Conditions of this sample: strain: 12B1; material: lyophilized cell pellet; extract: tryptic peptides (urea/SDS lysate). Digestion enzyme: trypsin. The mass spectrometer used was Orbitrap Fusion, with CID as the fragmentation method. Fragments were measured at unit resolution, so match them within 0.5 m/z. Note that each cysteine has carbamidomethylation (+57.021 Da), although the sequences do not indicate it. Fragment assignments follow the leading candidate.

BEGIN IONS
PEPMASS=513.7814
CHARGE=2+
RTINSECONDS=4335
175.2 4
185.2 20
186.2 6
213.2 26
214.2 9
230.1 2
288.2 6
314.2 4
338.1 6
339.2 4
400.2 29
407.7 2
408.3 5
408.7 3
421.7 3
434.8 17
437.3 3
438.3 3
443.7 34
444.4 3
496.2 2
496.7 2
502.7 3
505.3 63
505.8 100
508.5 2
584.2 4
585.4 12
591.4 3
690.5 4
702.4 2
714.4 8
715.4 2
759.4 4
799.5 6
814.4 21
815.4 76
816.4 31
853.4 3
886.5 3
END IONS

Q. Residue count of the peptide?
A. 8 residues long.

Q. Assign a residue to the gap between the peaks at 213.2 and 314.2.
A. The observed gap, 101.0, agrees with the residue mass of threonine (T), 101.0.

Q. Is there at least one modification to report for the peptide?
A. No, none to report.

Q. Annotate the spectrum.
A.
175.2: y1 +R
338.1: y2 +Y
437.3: y3 +V
814.4: y6 +TEF
407.7: y6++
213.2: b2 +LV
314.2: b3 +T
185.2: a2

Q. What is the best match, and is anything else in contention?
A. LVTEFVYR (prob. 99%)

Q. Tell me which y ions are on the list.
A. y1, y2, y3 and y6.

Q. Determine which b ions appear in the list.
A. b2 and b3.